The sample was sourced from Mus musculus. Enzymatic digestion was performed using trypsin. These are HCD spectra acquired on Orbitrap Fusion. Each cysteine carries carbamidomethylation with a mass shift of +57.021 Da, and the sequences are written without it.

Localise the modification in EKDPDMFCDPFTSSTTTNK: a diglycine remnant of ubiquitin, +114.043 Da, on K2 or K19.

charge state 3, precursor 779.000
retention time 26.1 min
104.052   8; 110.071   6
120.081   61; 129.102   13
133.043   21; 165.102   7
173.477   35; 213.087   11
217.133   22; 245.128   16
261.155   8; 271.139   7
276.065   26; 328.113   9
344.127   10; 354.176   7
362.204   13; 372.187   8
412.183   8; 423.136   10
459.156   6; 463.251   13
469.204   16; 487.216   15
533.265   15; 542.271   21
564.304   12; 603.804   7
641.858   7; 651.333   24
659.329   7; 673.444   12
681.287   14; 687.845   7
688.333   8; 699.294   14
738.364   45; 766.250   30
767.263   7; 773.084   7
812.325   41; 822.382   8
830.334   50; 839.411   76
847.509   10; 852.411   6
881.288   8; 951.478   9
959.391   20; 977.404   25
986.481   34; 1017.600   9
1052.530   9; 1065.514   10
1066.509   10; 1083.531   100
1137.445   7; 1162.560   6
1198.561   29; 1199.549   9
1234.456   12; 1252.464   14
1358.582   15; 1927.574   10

The ions b6 at 830.334, y8 at 839.411 and y10 at 1083.531 fit K2 and not K19. The modification is assigned to K2: EK[+114.0429]DPDMFCDPFTSSTTTNK.

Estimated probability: 0.99
Labelled peaks:
y2	261.155
y3	362.204
y4	463.251
y5	564.304
y6	651.333
y7	738.364
y8	839.411
y9	986.481
y10	1083.531
y10 2+	542.271
y11	1198.561
y12	1358.582
b2	372.187
b3	487.216
b5	699.294
b6	830.334
b7	977.404
b8	1137.445
b9	1252.464
y1-H2O	129.102
y8-NH3	822.382
y10-H2O	1065.514
y10-NH3	1066.509
y10-H2O 2+	533.265
b2-H2O	354.176
b3-H2O	469.204
b5-H2O	681.287
b6-H2O	812.325
b7-H2O	959.391
b9-H2O	1234.456
int. DP	213.087
int. PF-CO	217.133
int. PF	245.128
int. CD	276.065
int. DPD	328.113
int. PDM	344.127
int. FCD	423.136
int. DPDM	459.156
int. PDMFCD	766.250
immonium M	104.052
immonium F	120.081
immonium C(cam)	133.043